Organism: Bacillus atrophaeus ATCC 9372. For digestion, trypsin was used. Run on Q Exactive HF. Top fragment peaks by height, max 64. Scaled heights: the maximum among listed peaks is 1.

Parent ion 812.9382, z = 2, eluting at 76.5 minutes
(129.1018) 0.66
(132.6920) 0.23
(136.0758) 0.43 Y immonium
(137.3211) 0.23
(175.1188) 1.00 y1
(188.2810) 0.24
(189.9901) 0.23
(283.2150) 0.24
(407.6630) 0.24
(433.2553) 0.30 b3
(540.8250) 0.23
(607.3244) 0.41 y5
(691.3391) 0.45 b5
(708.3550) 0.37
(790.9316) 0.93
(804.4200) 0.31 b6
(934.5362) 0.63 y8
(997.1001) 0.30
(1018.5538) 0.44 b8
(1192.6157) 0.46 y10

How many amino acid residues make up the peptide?
It contains 13 residues.

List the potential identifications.
YLREELLTPYTAR (prob. 99%)

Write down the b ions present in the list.
b3, b5, b6 and b8.

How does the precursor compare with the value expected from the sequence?
From the calculated m/z, 812.9383, an error of -0.1 ppm follows.

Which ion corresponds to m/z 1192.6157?
mz=1192.6157; ion=y10; description=the last 10 residues (EELLTPYTAR), charge 1+